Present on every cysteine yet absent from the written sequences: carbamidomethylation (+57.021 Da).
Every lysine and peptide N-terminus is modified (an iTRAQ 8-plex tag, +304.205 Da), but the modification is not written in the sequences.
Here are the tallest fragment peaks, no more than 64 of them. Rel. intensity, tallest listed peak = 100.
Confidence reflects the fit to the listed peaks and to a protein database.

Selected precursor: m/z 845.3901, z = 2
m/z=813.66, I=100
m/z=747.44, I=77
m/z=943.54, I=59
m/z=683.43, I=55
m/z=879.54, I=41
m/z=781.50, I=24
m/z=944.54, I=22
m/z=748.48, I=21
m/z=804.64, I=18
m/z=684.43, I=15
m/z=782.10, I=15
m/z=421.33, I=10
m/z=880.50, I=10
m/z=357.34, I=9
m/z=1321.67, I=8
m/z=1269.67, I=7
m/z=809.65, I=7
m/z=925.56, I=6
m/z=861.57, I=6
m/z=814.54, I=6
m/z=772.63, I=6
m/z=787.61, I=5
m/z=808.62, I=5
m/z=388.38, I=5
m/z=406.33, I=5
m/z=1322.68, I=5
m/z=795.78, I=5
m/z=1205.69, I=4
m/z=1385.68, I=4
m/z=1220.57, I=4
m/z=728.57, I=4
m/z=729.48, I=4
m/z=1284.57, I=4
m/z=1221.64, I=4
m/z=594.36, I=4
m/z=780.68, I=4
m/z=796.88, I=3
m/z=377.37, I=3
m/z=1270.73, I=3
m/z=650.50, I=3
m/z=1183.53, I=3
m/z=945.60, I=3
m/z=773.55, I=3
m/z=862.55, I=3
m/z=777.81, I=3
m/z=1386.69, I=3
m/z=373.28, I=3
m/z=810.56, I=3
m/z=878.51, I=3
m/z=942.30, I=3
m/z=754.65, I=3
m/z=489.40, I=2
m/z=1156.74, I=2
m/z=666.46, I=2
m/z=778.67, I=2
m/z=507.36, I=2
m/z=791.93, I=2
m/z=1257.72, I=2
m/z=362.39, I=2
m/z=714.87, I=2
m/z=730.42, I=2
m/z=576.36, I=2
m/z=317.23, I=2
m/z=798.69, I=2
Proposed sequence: TTSSM(+15.99)DPNDM(+15.99)VR - 99%
PTMs: oxidation on M5 and oxidation on M10 | Matched intensity: 35% | Bond coverage: 6 of 11 | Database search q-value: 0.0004 | Observed mass: 1688.766 Da | Stretches of unproven order: S4-D6, N8-D9, M10-R12
Identified fragments:
406.33	b1
421.33	y3
489.40	b2-H2O
507.36	b2
576.36	b3-H2O
594.36	b3
650.50	y5
747.44	y6
748.48	y6 isotope
925.56	b6-H2O
943.54	b6
944.54	b6 isotope
1183.53	y10
1269.67	b9
1270.73	b9 isotope
1284.57	y11

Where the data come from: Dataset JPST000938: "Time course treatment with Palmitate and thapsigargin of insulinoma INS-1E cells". Sample species: Rattus rattus. Digestion enzyme: trypsin. Run on LTQ Orbitrap Velos, fragmented with CID. The fragment scans are low resolution (about ±0.5 m/z).